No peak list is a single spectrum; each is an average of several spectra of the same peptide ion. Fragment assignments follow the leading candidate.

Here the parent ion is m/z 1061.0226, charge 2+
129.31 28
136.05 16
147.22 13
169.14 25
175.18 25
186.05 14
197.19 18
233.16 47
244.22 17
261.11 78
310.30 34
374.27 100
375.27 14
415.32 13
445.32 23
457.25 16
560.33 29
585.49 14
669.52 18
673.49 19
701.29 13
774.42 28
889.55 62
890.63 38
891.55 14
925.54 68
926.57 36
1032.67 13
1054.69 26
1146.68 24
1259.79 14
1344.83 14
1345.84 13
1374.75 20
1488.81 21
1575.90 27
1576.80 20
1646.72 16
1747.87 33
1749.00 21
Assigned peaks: y1 +K = 147.22, y4 +ALN = 445.32, y5 +D = 560.33, y6 +I = 673.49, y7 +T = 774.42, y9 +EE = 1032.67, y10 +N = 1146.68, y11 +L = 1259.79, y12 +D = 1374.75, y13 +N = 1488.81, y14 +S = 1575.90, y15 +A = 1646.72, y16 +T = 1747.87, y2-NH3 = 244.22, b4-H2O = 457.25, a2 = 233.16, y2 or b2 = 261.11, y3 or b3 = 374.27, y14 M+1 = 1576.80, y16 M+1 = 1749.00
Best hit: M(ox)LITASNDLNEETIDALNK
Est. probability: 99%
Calculated monoisotopic mass: 2120.0307 Da
Intensity explained: 53%

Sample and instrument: Sampled organism(s): Zea mays. The method of fragmentation was HCD. Fragment m/z values are accurate only to about 0.5.